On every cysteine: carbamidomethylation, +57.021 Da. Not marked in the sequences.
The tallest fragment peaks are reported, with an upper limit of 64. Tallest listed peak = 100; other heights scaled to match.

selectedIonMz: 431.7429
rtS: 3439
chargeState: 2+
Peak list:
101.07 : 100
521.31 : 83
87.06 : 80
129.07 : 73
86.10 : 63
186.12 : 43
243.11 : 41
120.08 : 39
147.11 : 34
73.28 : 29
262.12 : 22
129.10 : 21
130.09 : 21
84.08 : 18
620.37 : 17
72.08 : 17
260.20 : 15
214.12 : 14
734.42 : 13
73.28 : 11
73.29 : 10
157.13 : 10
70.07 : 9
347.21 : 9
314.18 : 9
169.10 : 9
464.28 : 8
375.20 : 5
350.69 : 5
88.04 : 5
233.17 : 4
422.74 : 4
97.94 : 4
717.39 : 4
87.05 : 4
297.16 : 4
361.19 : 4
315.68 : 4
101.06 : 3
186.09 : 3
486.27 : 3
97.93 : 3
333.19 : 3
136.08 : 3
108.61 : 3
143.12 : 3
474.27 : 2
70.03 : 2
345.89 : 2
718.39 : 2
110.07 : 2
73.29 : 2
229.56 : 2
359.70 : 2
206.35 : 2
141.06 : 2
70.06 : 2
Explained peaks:
* 147.11 = y1
* 260.20 = y2
* 464.28 = y4
* 521.31 = y5
* 620.37 = y6
* 734.42 = y7
* 129.07 = b2
* 243.11 = b3
* 129.10 = y1-18
* 130.09 = y1-17
* 717.39 = y7-17
* 101.07 = a2
* 422.74 = parent-18^2
* 186.09 = AN internal
* 186.12 = NV-28 internal
* 214.12 = NV internal
* 262.12 = GGF internal
* 361.19 = VGGF internal
* 375.20 = GGFI internal
* 72.08 = V immonium
* 84.08 = K-17 immonium
* 86.10 = L/I immonium
* 87.06 = N immonium
* 120.08 = F immonium
Proposed peptide: GANVGGFIK (prob. 99%)
PTMs: none
Theoretical neutral mass: 861.4709 Da
Precursor error: +0.5 ppm
Intensity explained: 81%
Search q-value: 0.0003
From protein: Glutamate dehydrogenase (NEMVEDRAFT_v1g227888, A7RFX2)
Species: Nematostella vectensis
Order not shown by the fragments: G1-A2, G6-F7

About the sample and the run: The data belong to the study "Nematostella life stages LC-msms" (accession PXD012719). Species of origin: Nematostella vectensis. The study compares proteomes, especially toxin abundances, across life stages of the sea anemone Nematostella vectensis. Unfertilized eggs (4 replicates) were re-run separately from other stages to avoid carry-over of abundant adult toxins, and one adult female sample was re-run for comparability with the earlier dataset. Peptides were produced with trypsin as the protease. The measurements used Q Exactive as the mass spectrometer and HCD for fragmentation.